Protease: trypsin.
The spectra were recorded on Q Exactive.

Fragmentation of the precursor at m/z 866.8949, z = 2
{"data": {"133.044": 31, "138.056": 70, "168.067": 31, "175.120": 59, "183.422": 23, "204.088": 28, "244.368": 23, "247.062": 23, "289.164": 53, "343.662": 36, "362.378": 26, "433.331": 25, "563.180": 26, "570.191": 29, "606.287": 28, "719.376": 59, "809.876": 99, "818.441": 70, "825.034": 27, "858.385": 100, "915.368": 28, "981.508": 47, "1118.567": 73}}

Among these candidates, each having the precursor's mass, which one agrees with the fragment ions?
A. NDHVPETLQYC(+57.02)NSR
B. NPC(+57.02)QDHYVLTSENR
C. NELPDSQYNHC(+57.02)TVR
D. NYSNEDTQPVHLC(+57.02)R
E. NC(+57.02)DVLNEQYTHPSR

B, peptide NPC(+57.02)QDHYVLTSENR. The b and y ion matches total 2 for A, 8 for B, 2 for C, 2 for D and 2 for E.

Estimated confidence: firm, 99%
Interpreted peaks: 175.12 is y1 +R | 289.16 is y2 +N | 606.29 is y5 +TSE | 719.38 is y6 +L | 818.44 is y7 +V | 981.51 is y8 +Y | 1118.57 is y9 +H | 809.88 is y13^2 | 858.39 is precursor-NH3^2 | 133.04 is immonium C(cam)